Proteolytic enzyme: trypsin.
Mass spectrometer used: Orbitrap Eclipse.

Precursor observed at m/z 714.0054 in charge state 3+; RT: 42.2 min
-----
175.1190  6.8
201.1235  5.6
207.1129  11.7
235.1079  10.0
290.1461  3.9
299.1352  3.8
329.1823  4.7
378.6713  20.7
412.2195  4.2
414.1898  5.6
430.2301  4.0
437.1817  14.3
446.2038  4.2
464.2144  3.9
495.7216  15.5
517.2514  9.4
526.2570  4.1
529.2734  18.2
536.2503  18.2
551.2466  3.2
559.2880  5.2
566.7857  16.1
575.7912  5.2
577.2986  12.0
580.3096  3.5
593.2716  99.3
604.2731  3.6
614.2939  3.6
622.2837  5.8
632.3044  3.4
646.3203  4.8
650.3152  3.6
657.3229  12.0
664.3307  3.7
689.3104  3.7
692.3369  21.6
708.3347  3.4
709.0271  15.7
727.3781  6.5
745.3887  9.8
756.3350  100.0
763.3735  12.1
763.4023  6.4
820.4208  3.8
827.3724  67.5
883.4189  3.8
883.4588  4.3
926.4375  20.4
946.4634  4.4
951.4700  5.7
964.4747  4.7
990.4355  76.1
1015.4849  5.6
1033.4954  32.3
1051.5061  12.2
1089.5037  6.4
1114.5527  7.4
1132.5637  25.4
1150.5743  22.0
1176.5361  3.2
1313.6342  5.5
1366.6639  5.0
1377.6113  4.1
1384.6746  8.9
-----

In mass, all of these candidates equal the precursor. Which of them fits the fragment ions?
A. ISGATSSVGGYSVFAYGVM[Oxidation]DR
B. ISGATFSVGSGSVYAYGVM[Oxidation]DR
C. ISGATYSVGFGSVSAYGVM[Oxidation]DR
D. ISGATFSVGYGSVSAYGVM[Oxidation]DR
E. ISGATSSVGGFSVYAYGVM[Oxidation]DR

ISGATFSVGSGSVYAYGVM[Oxidation]DR, listed as B. How many b and y ions match? 15 for A, 27 for B, 14 for C, 20 for D and 22 for E.

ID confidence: 99%
Labelled peaks:
- y_1, 175.1190
- b_2, 201.1235
- int(FS-CO), 207.1129
- int(FS), 235.1079
- y_2, 290.1461
- b_4, 329.1823
- y_6²⁺, 378.6713
- b_5-H2O, 412.2195
- y_7²⁺, 414.1898
- b_5, 430.2301
- y_3, 437.1817
- y_8²⁺, 495.7216
- y_5-CH4SO, 529.2734
- y_4, 536.2503
- b_6-H2O, 559.2880
- b_6, 577.2986
- y_5, 593.2716
- b_7-H2O, 646.3203
- b_7, 664.3307
- y_13²⁺, 689.3104
- y_6-CH4SO, 692.3369
- precursor-NH3³⁺, 708.3347
- b_8-H2O, 745.3887
- y_6, 756.3350
- y_7-CH4SO, 763.3735
- b_8, 763.4023
- b_9, 820.4208
- y_7, 827.3724
- y_8-CH4SO, 926.4375
- b_11-H2O, 946.4634
- b_11, 964.4747
- y_8, 990.4355
- b_12-H2O, 1033.4954
- b_12, 1051.5061
- y_9, 1089.5037
- b_13-H2O, 1132.5637
- b_13, 1150.5743
- y_10, 1176.5361
- b_14, 1313.6342
- b_15-H2O, 1366.6639
- y_13, 1377.6113
- b_15, 1384.6746